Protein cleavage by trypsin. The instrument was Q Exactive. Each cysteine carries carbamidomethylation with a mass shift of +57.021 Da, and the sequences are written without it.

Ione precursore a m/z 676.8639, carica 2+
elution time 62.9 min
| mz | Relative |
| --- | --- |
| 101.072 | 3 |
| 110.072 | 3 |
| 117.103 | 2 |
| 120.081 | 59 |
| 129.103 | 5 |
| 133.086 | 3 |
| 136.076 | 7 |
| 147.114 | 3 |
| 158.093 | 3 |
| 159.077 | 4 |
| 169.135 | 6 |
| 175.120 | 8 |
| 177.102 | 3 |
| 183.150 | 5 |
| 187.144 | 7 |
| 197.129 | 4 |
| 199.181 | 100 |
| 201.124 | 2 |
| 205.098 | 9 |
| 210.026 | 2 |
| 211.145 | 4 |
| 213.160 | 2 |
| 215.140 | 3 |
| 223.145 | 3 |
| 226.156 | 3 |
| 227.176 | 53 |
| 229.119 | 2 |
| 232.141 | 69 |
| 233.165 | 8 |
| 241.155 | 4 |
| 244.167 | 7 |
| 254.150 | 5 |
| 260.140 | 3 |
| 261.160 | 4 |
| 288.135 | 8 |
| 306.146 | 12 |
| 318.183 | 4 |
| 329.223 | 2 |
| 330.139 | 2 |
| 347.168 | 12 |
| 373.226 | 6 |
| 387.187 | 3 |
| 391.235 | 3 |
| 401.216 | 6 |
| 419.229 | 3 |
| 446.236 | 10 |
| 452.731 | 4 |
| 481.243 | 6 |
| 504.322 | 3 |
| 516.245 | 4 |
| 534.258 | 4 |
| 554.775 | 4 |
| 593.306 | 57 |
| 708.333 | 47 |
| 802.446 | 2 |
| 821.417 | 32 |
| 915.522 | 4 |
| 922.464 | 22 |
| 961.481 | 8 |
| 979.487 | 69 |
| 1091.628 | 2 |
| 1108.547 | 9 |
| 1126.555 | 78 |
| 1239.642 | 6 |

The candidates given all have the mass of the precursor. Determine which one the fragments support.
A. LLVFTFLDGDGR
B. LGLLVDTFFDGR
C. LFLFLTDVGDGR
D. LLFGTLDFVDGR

D = LLFGTLDFVDGR.

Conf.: 99%
Peak labels: imm F = 120.081, y1-NH3 = 158.093, int. GT = 159.077, y1 = 175.120, int. FG-CO = 177.102, int. TL-CO = 187.144, int. TL-H2O = 197.129, a2 = 199.181, int. LD-CO = 201.124, int. FG = 205.098, int. TL = 215.140, b2 = 227.176, int. LD = 229.119, y2 = 232.141, int. LF-CO = 233.165, int. LF = 261.160, int. FGT-H2O = 288.135, int. FGT = 306.146, int. LFG = 318.183, y3-NH3 = 330.139, y3 = 347.168, int. GTLD = 387.187, int. LFGT = 419.229, y4 = 446.236, y8-H2O++ = 452.731, y9-H2O++ = 481.243, y10-H2O++ = 554.775, y5 = 593.306, y6 = 708.333, y7 = 821.417, y8 = 922.464, y9-H2O = 961.481, y9 = 979.487, y10-H2O = 1108.547, y10 = 1126.555, y11 = 1239.642